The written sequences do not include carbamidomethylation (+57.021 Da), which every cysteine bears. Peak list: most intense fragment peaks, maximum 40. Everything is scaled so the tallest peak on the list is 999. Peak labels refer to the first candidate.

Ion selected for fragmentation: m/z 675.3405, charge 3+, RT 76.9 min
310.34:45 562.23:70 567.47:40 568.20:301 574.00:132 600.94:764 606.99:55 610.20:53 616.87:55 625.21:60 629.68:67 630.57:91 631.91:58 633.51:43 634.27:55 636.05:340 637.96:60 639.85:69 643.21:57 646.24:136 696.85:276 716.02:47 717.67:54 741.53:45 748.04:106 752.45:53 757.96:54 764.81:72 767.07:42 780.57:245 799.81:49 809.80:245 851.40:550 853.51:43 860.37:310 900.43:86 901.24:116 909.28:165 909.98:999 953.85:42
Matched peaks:
* 696.85 = b12^2
* 809.80 = b14^2
* 860.37 = b15^2
* 574.00 = b15^3
* 909.28 = b16^2
* 636.05 = b17^3
* 752.45 = b7-H2O
* 630.57 = b11-H2O^2
* 900.43 = b16-H2O^2
* 851.40 = b15-H2O^2 or b15-NH3^2
* 901.24 = b8 or b16-NH3^2
Rank 1: DRGVKTIMVNYNPETVST - 0.90
Modified residues: none
Formula: C86H142N24O30S
Intensity explained: 38%
Protein: Multifunctional protein ura1 (ura1, Q09794)
Taxon: Schizosaccharomyces pombe
Order taken from the database: D1-N12, P13-E14

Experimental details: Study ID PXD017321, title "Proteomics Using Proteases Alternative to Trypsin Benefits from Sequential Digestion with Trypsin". The biological material was derived from Schizosaccharomyces pombe OY26. Conditions of this sample: strain: oy26; material: whole cell lysate; extract: in-gel digest with AspN. The proteins underwent Asp-N digestion. The peptide ions were fragmented by CID; the mass spectrometer was LTQ Orbitrap Elite. Fragment masses are of low resolution, good to about 0.5 m/z.